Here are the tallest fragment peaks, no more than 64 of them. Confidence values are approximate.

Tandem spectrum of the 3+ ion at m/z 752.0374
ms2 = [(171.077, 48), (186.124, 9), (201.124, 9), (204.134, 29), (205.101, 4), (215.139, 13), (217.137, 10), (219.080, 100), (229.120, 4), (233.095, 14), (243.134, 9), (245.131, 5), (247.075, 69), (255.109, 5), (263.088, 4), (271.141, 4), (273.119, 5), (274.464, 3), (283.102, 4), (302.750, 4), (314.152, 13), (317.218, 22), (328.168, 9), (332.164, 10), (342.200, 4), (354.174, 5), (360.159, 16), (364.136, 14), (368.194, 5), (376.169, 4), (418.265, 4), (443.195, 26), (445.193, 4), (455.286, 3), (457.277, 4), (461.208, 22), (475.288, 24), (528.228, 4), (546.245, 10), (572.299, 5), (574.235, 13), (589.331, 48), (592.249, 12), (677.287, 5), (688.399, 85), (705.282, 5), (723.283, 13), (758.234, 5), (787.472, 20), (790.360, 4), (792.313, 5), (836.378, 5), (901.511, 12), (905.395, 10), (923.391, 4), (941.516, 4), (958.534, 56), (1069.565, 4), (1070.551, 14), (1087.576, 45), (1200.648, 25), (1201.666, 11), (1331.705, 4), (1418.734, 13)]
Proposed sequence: DMITMMLSMLEGNVVNGTIGK
Assignment confidence: very high, 99%
Modified residues: none | Chemical formula: C94H164N24O31S4 | Explained intensity: 84% | Cleavages seen: 18 of 20
Ions assigned:
- 219.080: a2
- 688.399: y7
- 247.075: b2
- 958.534: y10
- 589.331: y6
- 1087.576: y11
- 204.134: y2
- 443.195: b4-H2O
- 1200.648: y12
- 475.288: y5
- 317.218: y3
- 461.208: b4
- 787.472: y8
- 360.159: b3
- 1070.551: y11-NH3
- 364.136: int(TMM)
- 233.095: int(TM)
- 1418.734: y14
- 574.235: b5-H2O
- 215.139: int(IT)
- 723.283: b6
- 901.511: y9
- 592.249: b5
- 217.137: int(MI-CO)
- 905.395: b8-H2O
- 332.164: a3
- 201.124: y4-NH3++
- 186.124: y2-H2O
- 243.134: int(LE)
- 836.378: b7
- 245.131: int(MI)
- 572.299: y6-NH3
- 705.282: b6-H2O
- 255.109: int(NGT-H2O)
- 273.119: int(NGT)
- 263.088: int(MM)
- 205.101: int(TM-CO)
- 1331.705: y13
- 941.516: y10-NH3
- 418.265: y4
- 271.141: int(GNV)
- 457.277: y5-H2O
- 1069.565: y11-H2O

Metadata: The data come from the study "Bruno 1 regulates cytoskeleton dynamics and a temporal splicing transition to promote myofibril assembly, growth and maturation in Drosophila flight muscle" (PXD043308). Organism: Drosophila melanogaster. The sample: material: flight muscle. Enzyme: trypsin. Acquired on Q Exactive HF with HCD.